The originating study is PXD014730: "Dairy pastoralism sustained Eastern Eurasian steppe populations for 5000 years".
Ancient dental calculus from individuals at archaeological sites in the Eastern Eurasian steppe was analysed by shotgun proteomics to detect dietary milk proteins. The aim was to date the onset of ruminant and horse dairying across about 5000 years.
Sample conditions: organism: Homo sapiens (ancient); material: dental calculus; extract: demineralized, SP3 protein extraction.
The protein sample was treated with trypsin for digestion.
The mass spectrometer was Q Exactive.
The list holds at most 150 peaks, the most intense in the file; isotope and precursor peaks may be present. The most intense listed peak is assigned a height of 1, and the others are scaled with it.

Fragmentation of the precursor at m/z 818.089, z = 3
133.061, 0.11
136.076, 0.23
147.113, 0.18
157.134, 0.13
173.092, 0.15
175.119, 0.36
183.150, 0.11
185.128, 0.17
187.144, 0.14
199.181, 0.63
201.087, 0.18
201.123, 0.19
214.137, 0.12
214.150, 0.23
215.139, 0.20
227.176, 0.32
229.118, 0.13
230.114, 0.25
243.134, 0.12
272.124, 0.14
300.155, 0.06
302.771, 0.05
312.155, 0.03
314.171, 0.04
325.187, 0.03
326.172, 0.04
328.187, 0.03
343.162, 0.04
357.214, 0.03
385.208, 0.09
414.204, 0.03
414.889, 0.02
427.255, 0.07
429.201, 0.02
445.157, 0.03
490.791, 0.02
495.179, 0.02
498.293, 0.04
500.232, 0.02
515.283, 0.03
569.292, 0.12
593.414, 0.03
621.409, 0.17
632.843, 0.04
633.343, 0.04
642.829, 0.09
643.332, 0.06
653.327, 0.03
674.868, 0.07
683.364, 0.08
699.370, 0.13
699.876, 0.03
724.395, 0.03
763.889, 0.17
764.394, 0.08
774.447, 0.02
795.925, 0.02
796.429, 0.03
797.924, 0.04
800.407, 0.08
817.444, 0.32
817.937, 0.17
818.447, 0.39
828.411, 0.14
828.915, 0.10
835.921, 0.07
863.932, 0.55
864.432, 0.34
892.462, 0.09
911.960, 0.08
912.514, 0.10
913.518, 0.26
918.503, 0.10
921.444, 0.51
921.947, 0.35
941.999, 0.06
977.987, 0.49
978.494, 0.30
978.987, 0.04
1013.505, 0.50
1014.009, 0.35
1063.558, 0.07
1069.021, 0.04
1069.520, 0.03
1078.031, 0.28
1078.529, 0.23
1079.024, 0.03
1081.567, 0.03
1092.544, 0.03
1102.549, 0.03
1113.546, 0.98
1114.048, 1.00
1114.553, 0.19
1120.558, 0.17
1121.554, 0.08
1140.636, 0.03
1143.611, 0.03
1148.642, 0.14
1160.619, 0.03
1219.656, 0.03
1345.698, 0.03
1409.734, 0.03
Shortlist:
1. LIAEALDAEEIFPAGPGRYYTR	firm
Chemical formula: C112H170N28O34 | Cleavages seen: 12 of 21 | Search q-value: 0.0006 | Order taken from the database: P13-T21
Matched peaks: 1114.048 is y20^2 iso1 | 1113.546 is y20^2 | 199.181 is a2 | 863.932 is y15^2 | 921.444 is y16^2 | 1013.505 is y18^2 | 977.987 is y17^2 | 175.119 is y1 | 1014.009 is y18^2 iso1 | 921.947 is y16^2 iso1 | 864.432 is y15^2 iso1 | 227.176 is b2 | 978.494 is y17^2 iso1 | 1078.031 is y19^2 | 136.076 is immonium Y | 1078.529 is y19^2 iso1 | 215.139 is int(EI-CO) | 201.123 is int(LD-CO) | 1114.553 is y20^2 iso2 | 201.087 is int(AE) | 763.889 is y13^2 | 185.128 is int(IA) | 1120.558 is y10-NH3 | 173.092 is int(AE-CO) | 272.124 is int(AEA) | 828.411 is y14^2 | 229.118 is int(LD) | 699.370 is y12^2 | 157.134 is int(IA-CO) | 569.292 is y10^2 | 243.134 is int(EI) | 828.915 is y14^2 iso1 | 642.829 is y11^2 | 385.208 is int(IAEA) | 764.394 is y13^2 iso1 | 1121.554 is y10-NH3 iso1 | 427.255 is b4 | 300.155 is int(ALD) | 643.332 is y11^2 iso1 | 314.171 is int(IAE) | 978.987 is y17^2 iso2 | 498.293 is b5 | 1069.021 is y19-H2O^2 | 699.876 is y12^2 iso1 | 1079.024 is y19^2 iso2 | 1069.520 is y19-H2O^2 iso1 | 445.157 is int(DAEE) | 429.201 is int(EALD)